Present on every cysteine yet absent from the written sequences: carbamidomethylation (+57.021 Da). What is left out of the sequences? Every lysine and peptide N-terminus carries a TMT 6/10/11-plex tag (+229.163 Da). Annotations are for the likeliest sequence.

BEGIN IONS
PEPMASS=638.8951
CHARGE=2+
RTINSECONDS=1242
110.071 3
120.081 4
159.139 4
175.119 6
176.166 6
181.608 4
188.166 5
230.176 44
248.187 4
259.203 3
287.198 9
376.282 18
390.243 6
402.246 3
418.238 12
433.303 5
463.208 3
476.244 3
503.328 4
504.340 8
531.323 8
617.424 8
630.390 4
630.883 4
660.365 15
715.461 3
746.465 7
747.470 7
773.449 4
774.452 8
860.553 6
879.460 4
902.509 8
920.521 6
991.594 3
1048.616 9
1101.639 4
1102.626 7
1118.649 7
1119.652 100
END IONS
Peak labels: 376.28 (y(1)+); 504.34 (y(2)+); 617.42 (y(3)+); 746.47 (y(4)+); 287.20 (b(1)+); 418.24 (b(2)+); 531.32 (b(3)+); 660.37 (b(4)+); 773.45 (b(5)+); 259.20 (a(1)+); 390.24 (a(2)+); 503.33 (a(3)+); 630.39 (parent-NH3++)
Leading candidate: GMIELQK
How sure: 99%
Molecular formula: C51[13C]8H103N11[15N]2O15S
Mass error: +10.2 ppm
Explained intensity: 28%
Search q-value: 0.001
Observed mass: 1275.776 Da
Order not fixed by the main ion series: none

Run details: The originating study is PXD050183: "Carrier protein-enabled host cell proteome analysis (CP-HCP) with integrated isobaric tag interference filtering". The sample derives from Escherichia coli. Conditions of this sample: strain: DH5-alpha; material: cell lysate digest; medium: LB broth. The peptides come from proteins digested with trypsin. How were the spectra acquired? On Orbitrap Fusion, using HCD.